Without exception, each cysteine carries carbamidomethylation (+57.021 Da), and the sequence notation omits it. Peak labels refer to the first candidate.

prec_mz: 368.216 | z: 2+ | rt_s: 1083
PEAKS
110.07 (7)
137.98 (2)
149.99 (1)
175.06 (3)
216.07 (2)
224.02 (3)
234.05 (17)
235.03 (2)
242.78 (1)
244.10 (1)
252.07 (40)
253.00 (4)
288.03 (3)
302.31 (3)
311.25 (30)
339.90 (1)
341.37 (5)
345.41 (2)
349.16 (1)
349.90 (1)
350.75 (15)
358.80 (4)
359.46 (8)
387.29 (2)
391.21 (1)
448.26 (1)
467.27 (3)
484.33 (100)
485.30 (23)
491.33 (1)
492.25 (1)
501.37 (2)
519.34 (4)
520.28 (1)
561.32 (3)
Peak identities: 175.06 (y1 +R), 387.29 (y3 +VI), 484.33 (y4 +P), 311.25 (y5++ +H), 252.07 (b3 +GGH), 349.16 (b4 +P), 448.26 (b5 +V), 561.32 (b6 +I), 467.27 (y4-NH3), 234.05 (b3-H2O), 224.02 (a3), 110.07 (imm(H)), 485.30 (y4 M+1)
Assignment: GGHPVIR [confident]
Chemical formula: C32H54N12O8 | Calculated monoisotopic mass: 734.4188 Da | Matched intensity: 77% | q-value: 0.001 | Organism: Thermaerobacillus caldiproteolyticus | Measured neutral mass: 734.417 Da | Residues the ladder does not order: none

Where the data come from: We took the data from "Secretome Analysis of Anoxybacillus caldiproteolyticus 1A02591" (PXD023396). The sample analysed here came from Thermaerobacillus caldiproteolyticus. Recorded for this sample: strain: 1A02591; material: culture supernatant (secretome); medium: casein medium (0.3% casein, 0.2% yeast extract, artificial seawater, pH 7.5); time: 12 h growth at 55°C; extract: TCA/acetone precipitated proteins, trypsin digest; genome: JAEILW000000000. For digestion, trypsin was used. Instrument and fragmentation method: LTQ Orbitrap Elite, CID. The fragment scans are low resolution (about ±0.5 m/z).